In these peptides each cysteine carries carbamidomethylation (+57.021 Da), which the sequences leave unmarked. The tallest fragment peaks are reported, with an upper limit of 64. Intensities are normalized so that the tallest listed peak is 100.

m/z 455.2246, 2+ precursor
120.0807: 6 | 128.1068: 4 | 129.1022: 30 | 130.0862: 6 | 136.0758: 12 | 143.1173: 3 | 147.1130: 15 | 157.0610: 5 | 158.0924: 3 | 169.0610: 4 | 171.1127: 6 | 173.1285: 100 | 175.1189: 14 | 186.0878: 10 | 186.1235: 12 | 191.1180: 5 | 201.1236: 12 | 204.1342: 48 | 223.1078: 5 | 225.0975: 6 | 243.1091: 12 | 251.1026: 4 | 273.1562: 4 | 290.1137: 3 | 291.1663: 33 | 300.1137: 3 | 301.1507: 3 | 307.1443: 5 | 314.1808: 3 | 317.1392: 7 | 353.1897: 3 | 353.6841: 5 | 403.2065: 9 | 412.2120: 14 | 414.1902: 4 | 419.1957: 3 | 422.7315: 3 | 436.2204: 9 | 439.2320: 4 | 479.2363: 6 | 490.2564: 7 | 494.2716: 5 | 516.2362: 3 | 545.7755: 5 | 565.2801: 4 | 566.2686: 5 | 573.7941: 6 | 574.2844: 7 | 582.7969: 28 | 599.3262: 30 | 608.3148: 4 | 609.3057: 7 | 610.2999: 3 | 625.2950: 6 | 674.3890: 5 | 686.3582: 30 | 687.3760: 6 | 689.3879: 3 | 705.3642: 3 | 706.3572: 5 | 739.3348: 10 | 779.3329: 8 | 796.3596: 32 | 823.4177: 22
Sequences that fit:
- IGNGETYR (highly likely)
PTMs: none | Molecular formula: C38H60N12O14 | Precursor error: -0.6 ppm | Intensity explained: 14% | Bond coverage: 5 of 7 | Protein: Plasminogen (plg, A0A8C4EPU0) | Order not shown by the fragments: G4-E5, T6-Y7
Assignments:
  136.0758 imm. Y
  143.1173 a2
  158.0924 y1-NH3
  171.1127 b2
  175.1189 y1
  439.2320 y3
  625.2950 y5
  739.3348 y6
  779.3329 y7-NH3
  796.3596 y7

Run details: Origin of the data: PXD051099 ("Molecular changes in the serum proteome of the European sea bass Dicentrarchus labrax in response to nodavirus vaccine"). The sample was obtained from Dicentrarchus labrax. The sample: material: blood serum. Enzyme used for proteolysis: trypsin. Note that the instrument was Orbitrap Exploris 480.